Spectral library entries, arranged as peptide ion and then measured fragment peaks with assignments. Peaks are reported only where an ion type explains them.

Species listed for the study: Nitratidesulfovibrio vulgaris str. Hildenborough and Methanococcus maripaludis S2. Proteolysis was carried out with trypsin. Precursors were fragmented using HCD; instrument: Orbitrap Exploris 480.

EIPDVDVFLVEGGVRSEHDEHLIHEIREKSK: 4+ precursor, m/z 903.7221
843.440 → 100 [y29⁴⁺ iso1];
843.689 → 76 [y29⁴⁺ iso2];
215.139 → 44 [a2];
1123.917 → 44 [y29³⁺];
843.191 → 39 [y29⁴⁺];
948.833 → 26 [y24³⁺];
1020.201 → 24 [y26³⁺];
427.183 → 19 [PDVD internal];
1053.225 → 17 [y27³⁺];
1091.564 → 14 [y28³⁺];
312.156 → 11 [PDV internal];
981.857 → 10 [y25³⁺];
243.134 → 9 [b2];
129.102 → 8 [y1-H2O];
526.250 → 8 [PDVDV internal];
862.121 → 6 [y22³⁺];
759.921 → 6 [y12²⁺];
1026.568 → 5 [y8];
889.513 → 5 [y7];
673.318 → 4 [PDVDVF internal];
829.094 → 4 [y21³⁺];
147.113 → 4 [y1];
786.085 → 4 [y20³⁺];
1139.659 → 3 [y9];
1292.672 → 3 [y22²⁺];
225.124 → 3 [b2-H2O]
Confidence: 99%

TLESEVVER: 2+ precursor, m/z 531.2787
847.417 → 100 [y7];
187.144 → 90 [a2];
718.374 → 43 [y6];
215.139 → 28 [b2];
175.119 → 23 [y1];
502.299 → 13 [y4];
631.343 → 11 [y5];
829.409 → 11 [y7-H2O];
102.055 → 8 [immonium E];
403.229 → 7 [y3];
304.164 → 6 [y2]
Confidence: 99%

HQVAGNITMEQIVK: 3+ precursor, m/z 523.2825
607.296 → 100 [b6];
848.458 → 55 [y7];
747.409 → 50 [y6];
129.102 → 49 [y1-H2O];
616.369 → 29 [y5];
147.113 → 21 [y1];
493.252 → 18 [b5];
266.124 → 18 [b2];
436.230 → 16 [b4];
389.149 → 16 [MEQ internal];
110.071 → 13 [immonium H];
365.194 → 13 [b3];
130.087 → 11 [y1-NH3];
598.351 → 10 [y5-H2O];
246.182 → 9 [y2];
411.217 → 7 [b8²⁺];
104.054 → 7 [immonium M];
490.200 → 7 [TMEQ internal];
487.328 → 7 [y4];
517.282 → 6 [parent-H2O³⁺];
590.276 → 6 [b6-NH3];
359.266 → 6 [y3]
Confidence: 99%

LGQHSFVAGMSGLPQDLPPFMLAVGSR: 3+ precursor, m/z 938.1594
1074.582 → 100 [y10];
537.795 → 54 [y10²⁺];
341.147 → 50 [PQD internal];
1057.550 → 48 [y10-NH3];
1285.644 → 37 [b13];
454.232 → 23 [LPQD internal];
977.528 → 18 [y9];
1527.809 → 18 [y14];
120.081 → 18 [immonium F];
764.409 → 17 [y14²⁺];
1302.681 → 14 [y12];
769.404 → 13 [b7];
226.120 → 10 [PQ internal];
840.443 → 10 [b8];
110.072 → 10 [immonium H];
175.120 → 10 [y1];
1257.647 → 9 [y24²⁺];
489.275 → 8 [y5];
897.460 → 8 [b9];
104.053 → 7 [immonium M];
1154.538 → 7 [b12-H2O];
670.337 → 6 [b6];
185.130 → 5 [LA internal];
244.131 → 5 [VGS internal];
1056.582 → 5 [y10-H2O]
Confidence: 90%